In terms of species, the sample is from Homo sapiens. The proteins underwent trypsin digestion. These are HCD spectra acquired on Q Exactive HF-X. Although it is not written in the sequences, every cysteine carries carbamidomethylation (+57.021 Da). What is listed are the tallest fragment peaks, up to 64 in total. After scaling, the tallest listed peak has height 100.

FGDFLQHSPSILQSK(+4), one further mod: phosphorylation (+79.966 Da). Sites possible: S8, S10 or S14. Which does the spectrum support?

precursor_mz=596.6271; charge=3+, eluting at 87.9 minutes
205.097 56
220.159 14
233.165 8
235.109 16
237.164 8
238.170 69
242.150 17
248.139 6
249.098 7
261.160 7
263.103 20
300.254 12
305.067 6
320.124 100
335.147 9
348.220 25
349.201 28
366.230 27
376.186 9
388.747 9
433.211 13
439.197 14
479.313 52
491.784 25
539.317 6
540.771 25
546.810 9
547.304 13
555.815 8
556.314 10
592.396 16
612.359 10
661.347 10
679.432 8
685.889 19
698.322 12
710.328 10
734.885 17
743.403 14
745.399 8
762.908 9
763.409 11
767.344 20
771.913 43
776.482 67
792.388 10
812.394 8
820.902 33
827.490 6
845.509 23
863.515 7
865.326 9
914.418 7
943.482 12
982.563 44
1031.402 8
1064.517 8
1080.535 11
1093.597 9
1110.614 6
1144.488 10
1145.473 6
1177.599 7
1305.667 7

The modification must be on S8, not on S10, to fit y7++ at 388.747, y6 at 679.432 and y7 at 776.482. Looking at y2 at 238.170, y4 at 479.313 and y7 at 776.482, the match is with S8, not with S14. Assigned site S8: FGDFLQHS(ph)PSILQSK(+4).

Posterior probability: 0.99
Marked peaks:
| m/z | ion |
|---|---|
| 238.17 | y2 |
| 366.23 | y3 |
| 479.31 | y4 |
| 592.40 | y5 |
| 679.43 | y6 |
| 776.48 | y7 |
| 388.75 | y7++ |
| 943.48 | y8 |
| 1080.54 | y9 |
| 540.77 | y9++ |
| 661.35 | y11++ |
| 734.89 | y12++ |
| 792.39 | y13++ |
| 820.90 | y14++ |
| 205.10 | b2 |
| 320.12 | b3 |
| 220.16 | y2-H2O |
| 348.22 | y3-H2O |
| 349.20 | y3-NH3 |
| 845.51 | y8-H3PO4 |
| 982.56 | y9-H3PO4 |
| 491.78 | y9-H3PO4++ |
| 1110.61 | y10-H3PO4 |
| 555.82 | y10-H3PO4++ |
| 612.36 | y11-H3PO4++ |
| 685.89 | y12-H3PO4++ |
| 743.40 | y13-H3PO4++ |
| 771.91 | y14-H3PO4++ |
| 812.39 | y14-NH3++ |
| 914.42 | b8-H3PO4 |
| 767.34 | b13-NH3++ |
| 233.17 | internal FL-CO |
| 235.11 | internal DF-CO |
| 242.15 | internal LQ |
| 261.16 | internal FL |
| 263.10 | internal DF |
| 305.07 | internal HS(ph) |
| 376.19 | internal DFL |
| 433.21 | internal GDFL |
| 539.32 | internal PSILQ |
| 556.31 | y10-H3PO4++ iso1 |